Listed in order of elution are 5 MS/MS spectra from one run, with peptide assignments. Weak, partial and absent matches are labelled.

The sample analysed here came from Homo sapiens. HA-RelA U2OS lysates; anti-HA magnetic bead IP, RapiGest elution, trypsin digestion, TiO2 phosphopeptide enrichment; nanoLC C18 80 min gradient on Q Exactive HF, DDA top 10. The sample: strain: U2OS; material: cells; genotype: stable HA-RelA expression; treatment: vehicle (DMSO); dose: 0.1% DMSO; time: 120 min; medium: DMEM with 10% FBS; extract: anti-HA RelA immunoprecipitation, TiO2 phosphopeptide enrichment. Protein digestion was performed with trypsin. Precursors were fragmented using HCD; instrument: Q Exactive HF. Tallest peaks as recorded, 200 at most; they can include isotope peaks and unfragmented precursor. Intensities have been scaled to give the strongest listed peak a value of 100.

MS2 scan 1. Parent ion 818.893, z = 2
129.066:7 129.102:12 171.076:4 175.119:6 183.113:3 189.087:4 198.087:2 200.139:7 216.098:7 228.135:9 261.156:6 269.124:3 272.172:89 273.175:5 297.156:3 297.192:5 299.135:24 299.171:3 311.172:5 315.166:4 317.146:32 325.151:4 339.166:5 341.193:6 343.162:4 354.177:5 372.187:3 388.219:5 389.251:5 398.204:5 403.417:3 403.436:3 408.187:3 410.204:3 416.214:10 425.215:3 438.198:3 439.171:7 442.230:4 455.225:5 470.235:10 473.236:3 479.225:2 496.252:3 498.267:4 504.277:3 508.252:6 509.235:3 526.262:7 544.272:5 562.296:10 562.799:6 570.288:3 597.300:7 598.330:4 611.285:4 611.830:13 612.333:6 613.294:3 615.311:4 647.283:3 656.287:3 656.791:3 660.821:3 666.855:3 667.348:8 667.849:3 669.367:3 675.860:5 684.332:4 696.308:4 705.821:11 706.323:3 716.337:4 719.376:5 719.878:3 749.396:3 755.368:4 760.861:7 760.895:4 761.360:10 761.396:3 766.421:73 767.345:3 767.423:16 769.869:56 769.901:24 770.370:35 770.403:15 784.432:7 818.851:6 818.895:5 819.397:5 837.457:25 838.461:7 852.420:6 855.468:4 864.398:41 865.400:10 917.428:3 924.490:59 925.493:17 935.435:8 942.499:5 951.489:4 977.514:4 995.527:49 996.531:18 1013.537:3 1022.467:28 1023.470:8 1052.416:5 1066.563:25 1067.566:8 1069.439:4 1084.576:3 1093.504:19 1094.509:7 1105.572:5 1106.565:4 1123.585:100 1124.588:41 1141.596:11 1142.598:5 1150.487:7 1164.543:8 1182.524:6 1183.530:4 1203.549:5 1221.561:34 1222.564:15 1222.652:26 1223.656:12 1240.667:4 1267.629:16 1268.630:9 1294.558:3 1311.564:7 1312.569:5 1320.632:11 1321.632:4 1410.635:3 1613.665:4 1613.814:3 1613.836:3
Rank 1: TSQVGAASAPAKES[Phospho]PR (99%)
From protein: Treacle protein (TCOF1, Q13428)
Peaks accounted for: y(12)-H3PO4 = 1123.585; y(2) = 272.172; y(7)-H3PO4 = 766.421; y(9)-H3PO4 = 924.490; y(10)-H3PO4 = 995.527; y(12)-H3PO4 M+1 = 1124.588; y(7) = 864.398; y(12) = 1221.561; b(3) = 317.146; y(9) = 1022.467; y(13)-H3PO4 = 1222.652; y(11)-H3PO4 = 1066.563; y(8)-H3PO4 = 837.457; b(3)-H2O = 299.135; p-H3PO4 2+ = 769.901; y(10) = 1093.504; y(10)-H3PO4 M+1 = 996.531; y(9)-H3PO4 M+1 = 925.493; y(7)-H3PO4 M+1 = 767.423; b(14)-H3PO4 = 1267.629; y(12) M+1 = 1222.564; p-H3PO4 2+ M+1 = 770.403; y(13)-H3PO4 2+ = 611.830; y(13)-H3PO4 M+1 = 1223.656; y(13) = 1320.632; b(4) = 416.214; y(12)-H3PO4 2+ = 562.296; y(7) M+1 = 865.400; y(4)-H3PO4 = 470.235; internal QV = 228.135; b(14)-H3PO4 M+1 = 1268.630; y(11)-H3PO4 M+1 = 1067.566; y(11) = 1164.543; y(9) M+1 = 1023.470; y(8) = 935.435; internal SQ = 216.098; internal AK = 200.139; y(8)-H3PO4 M+1 = 838.461; b(6)-H2O = 526.262; y(3) = 439.171; b(7)-H2O = 597.300; y(10) M+1 = 1094.509; internal GA = 129.066; y(1) = 175.119; y(3)-H3PO4 = 341.193; y(13)-H3PO4 2+ M+1 = 612.333; y(12)-H3PO4 2+ M+1 = 562.799; b(10)-H2O = 852.420; b(6) = 544.272; a(4) = 388.219; b(4)-H2O = 398.204; y(14)-H3PO4 2+ = 675.860; y(15)-H3PO4 2+ = 719.376; internal PAK = 297.192; y(12)-H2O = 1203.549; y(2) M+1 = 273.175; b(5)-H2O = 455.225; y(10)-H3PO4 2+ = 498.267; b(8)-H2O = 684.332; y(12) 2+ = 611.285; y(14)-NH3 2+ = 716.337; y(5) = 696.308; b(9)-H2O = 755.368; internal SQV = 315.166; b(7) = 615.311; b(2)-H2O = 171.076; b(2) = 189.087; y(13) M+1 = 1321.632; y(5)-H3PO4 = 598.330; y(13) 2+ = 660.821; y(6)-H3PO4 = 669.367; y(6) = 767.345; b(5) = 473.236; internal SQVG = 372.187; internal SQV-H2O = 297.156; internal VGAA = 299.171; y(15)-H3PO4 2+ M+1 = 719.878; y(8)-H2O = 917.428; internal SQ-H2O = 198.087

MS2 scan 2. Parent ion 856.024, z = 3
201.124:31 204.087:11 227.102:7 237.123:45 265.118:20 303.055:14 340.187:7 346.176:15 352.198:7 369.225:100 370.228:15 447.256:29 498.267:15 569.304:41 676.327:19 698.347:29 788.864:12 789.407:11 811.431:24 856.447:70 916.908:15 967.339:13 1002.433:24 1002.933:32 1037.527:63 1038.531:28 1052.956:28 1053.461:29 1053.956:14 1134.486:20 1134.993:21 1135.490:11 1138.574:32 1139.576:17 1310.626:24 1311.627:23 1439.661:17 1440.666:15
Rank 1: VTYTGDGS[Phospho]EHEGDTPELEAEPPR (98%)
From protein: Zinc finger protein 641 (ZNF641, Q96N77)
Peaks accounted for: y(3) = 369.225; y(9) = 1037.527; internal TY-CO = 237.123; y(5) = 569.304; y(19)-H3PO4 2+ M+1 = 1002.933; y(10) = 1138.574; b(2) = 201.124; y(20)-H3PO4 2+ M+1 = 1053.461; y(6) = 698.347; y(20)-H3PO4 2+ = 1052.956; y(9) M+1 = 1038.531; y(12) = 1310.626; y(7) = 811.431; y(19)-H3PO4 2+ = 1002.433; y(12) M+1 = 1311.627; y(21)-H3PO4 2+ M+1 = 1134.993; internal TY = 265.118; y(21)-H3PO4 2+ = 1134.486; y(13) = 1439.661; y(10) M+1 = 1139.576; y(3) M+1 = 370.228; b(3)-H2O = 346.176; y(4) = 498.267; y(13) M+1 = 1440.666; y(20)-H3PO4 2+ M+2 = 1053.956; y(14) 2+ = 788.864; y(21)-H3PO4 2+ M+2 = 1135.490; internal PEL = 340.187; y(3)-NH3 = 352.198; internal PE = 227.102

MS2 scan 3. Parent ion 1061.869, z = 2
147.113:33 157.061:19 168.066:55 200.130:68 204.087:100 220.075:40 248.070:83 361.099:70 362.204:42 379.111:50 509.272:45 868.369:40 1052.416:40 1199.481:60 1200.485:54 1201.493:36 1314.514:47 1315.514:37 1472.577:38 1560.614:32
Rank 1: C[Carbamidomethyl]SMSSSADFS[Phospho]DEDDFSQK (99%)
From protein: Isoform 6 of Dystonin (DST, Q03001-11)
Peaks accounted for: b(2) = 248.070; b(3)-H2O = 361.099; y(10)-H3PO4 = 1199.481; y(10)-H3PO4 M+1 = 1200.485; b(3) = 379.111; y(11)-H3PO4 = 1314.514; y(4) = 509.272; y(3) = 362.204; y(7) = 868.369; y(9)-H3PO4 = 1052.416; a(2) = 220.075; y(13)-H3PO4 = 1472.577; y(11)-H3PO4 M+1 = 1315.514; y(10)-H3PO4 M+2 = 1201.493; y(1) = 147.113

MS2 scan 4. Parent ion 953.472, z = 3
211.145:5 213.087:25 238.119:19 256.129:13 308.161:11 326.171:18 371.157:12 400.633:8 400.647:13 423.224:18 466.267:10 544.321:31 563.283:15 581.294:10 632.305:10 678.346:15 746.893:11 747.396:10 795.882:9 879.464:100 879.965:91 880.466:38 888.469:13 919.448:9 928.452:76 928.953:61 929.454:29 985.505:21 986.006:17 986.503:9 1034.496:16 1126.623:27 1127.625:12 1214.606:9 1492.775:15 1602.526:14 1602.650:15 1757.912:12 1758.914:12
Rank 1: DPLPSAPLPDPPAPAES[Phospho]PKELDLGAQR (90%)
From protein: Centromere protein V-like protein 3 (CENPVL3, A0A0U1RRI6)
Peaks accounted for: y(17)-H3PO4 2+ = 879.464; y(17)-H3PO4 2+ M+1 = 879.965; y(17) 2+ = 928.452; y(17) 2+ M+1 = 928.953; y(17)-H3PO4 2+ M+2 = 880.466; y(5) = 544.321; y(17) 2+ M+2 = 929.454; y(10) = 1126.623; b(2) = 213.087; b(10)-H2O = 985.505; internal PSA-H2O = 238.119; b(3) = 326.171; b(4) = 423.224; y(19) 2+ = 1034.496; b(6)-H2O = 563.283; y(14)-H3PO4 = 1492.775; b(7) = 678.346; internal PSA = 256.129; y(17)-H3PO4 M+1 = 1758.914; y(17)-H3PO4 = 1757.912; y(10) M+1 = 1127.625; y(14)-H3PO4 2+ = 746.893; b(3)-H2O = 308.161; internal PLPSA = 466.267; b(6) = 581.294; y(14)-H3PO4 2+ M+1 = 747.396; y(17)-H2O 2+ = 919.448; y(14) 2+ = 795.882; b(10)-H2O M+1 = 986.503; internal PL = 211.145

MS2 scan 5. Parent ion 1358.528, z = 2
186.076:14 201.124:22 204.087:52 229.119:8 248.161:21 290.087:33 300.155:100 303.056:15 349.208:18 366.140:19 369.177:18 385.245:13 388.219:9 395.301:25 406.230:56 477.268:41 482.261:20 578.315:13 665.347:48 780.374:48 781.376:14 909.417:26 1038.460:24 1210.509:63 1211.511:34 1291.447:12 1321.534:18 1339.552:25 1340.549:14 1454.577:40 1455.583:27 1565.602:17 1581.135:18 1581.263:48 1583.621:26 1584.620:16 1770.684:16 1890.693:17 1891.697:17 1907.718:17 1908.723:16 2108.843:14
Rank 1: ALDIS[Phospho]LS[Phospho]SGEEDEGDEEDSTAGTTK (40%); alternatively ALDIS[Phospho]LSS[Phospho]GEEDEGDEEDSTAGTTK (30%); alternatively ALDISLS[Phospho]S[Phospho]GEEDEGDEEDSTAGTTK (20%)
From protein: pre-rRNA 2'-O-ribose RNA methyltransferase FTSJ3 (FTSJ3, Q8IY81)
Peaks accounted for for the first candidate: b(3) = 300.155; y(12) = 1210.509; y(4) = 406.230; y(8) = 780.374; y(7) = 665.347; y(5) = 477.268; y(14) = 1454.577; y(12) M+1 = 1211.511; y(14) M+1 = 1455.583; y(9) = 909.417; y(15) = 1583.621; y(13) = 1339.552; y(10) = 1038.460; internal LD-CO = 201.124; y(2) = 248.161; b(5)-H3PO4 = 482.261; y(13)-H2O = 1321.534; y(3) = 349.208; y(15)-H2O = 1565.602; y(15) M+1 = 1584.620; y(8) M+1 = 781.376; y(13) M+1 = 1340.549; y(6) = 578.315; y(4)-H2O = 388.219; internal LD = 229.119